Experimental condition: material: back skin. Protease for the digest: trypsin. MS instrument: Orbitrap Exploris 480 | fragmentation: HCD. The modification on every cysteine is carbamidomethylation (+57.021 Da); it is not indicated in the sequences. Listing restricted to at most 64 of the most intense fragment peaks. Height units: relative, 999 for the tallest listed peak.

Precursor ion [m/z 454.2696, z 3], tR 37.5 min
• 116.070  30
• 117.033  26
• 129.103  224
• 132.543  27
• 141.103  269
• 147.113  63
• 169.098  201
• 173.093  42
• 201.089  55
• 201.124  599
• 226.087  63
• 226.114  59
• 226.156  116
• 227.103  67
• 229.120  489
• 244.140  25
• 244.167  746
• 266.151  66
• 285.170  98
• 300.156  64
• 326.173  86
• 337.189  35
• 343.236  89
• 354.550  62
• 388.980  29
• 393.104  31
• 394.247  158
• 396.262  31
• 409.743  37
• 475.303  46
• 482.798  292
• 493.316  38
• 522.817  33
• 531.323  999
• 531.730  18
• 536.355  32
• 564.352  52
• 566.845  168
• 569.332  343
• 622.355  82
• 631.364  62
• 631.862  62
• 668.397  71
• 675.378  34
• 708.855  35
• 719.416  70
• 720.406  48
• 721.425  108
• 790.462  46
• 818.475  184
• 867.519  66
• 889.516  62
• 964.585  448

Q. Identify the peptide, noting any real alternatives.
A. VEAPPAKVPEVPK
Match confidence: high
Could also be: none in contention

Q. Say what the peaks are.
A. 147.11 (y1), 244.17 (y2), 343.24 (y3), 569.33 (y5), 285.17 (y5++), 668.40 (y6), 964.59 (y9), 482.80 (y9++), 531.32 (y10++), 354.55 (y10+++), 566.85 (y11++), 631.36 (y12++), 229.12 (b2), 300.16 (b3), 889.52 (b9), 129.10 (y1-H2O), 226.16 (y2-H2O), 622.36 (y12-H2O++), 201.12 (a2), 141.10 (internal AP-CO), 169.10 (internal AP), 173.09 (internal EA-CO), 201.09 (internal EA), 227.10 (internal PE), 266.15 (internal APP), 326.17 (internal VPE), 337.19 (internal APPA), 394.25 (internal PPAK), 396.26 (internal PAKV), 493.32 (internal PPAKV), 631.86 (y12++ 13C)